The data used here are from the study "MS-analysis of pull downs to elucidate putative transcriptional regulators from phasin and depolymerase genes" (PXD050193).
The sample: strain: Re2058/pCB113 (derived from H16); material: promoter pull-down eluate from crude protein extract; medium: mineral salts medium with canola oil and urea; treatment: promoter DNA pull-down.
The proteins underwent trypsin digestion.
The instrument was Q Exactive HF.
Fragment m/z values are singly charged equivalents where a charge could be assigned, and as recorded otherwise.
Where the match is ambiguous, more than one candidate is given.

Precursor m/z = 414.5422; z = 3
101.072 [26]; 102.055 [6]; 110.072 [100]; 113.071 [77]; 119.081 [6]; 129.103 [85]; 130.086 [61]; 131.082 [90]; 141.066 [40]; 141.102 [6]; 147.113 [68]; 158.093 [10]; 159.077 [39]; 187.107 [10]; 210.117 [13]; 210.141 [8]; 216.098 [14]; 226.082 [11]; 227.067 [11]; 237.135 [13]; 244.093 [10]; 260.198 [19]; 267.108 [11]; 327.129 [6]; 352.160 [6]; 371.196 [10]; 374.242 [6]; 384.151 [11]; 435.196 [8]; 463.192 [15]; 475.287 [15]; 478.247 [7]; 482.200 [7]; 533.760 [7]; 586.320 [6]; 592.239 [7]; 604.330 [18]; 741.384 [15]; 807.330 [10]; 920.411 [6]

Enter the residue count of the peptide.
Peptide length = 11 residues.

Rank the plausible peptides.
GTQDVHETNLK (prob. 99%)

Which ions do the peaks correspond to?
101.07 is immonium Q, 102.06 is immonium E, 110.07 is immonium H, 129.10 is y(1)-H2O, 130.09 is y(1)-NH3, 131.08 is a(2), 141.07 is b(2)-H2O, 147.11 is y(1), 159.08 is b(2), 216.10 is internal-TN, 237.14 is internal-VH, 244.09 is internal-QD, 260.20 is y(2), 267.11 is internal-HE, 352.16 is internal-DVH, 371.20 is y(6)++, 374.24 is y(3), 384.15 is b(4)-H2O, 475.29 is y(4), 478.25 is y(8)++, 482.20 is internal-HETN, 533.76 is y(9)-NH3++, 586.32 is y(5)-H2O, 604.33 is y(5), 741.38 is y(6)

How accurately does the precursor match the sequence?
Theoretical m/z 414.5422; mass error 0.0 ppm.

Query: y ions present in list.
y1, y2, y3, y4, y5, y6 and y8.

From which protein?
Large ribosomal subunit protein bL35 (rpmI, Q0KBZ1), residues 46 to 56.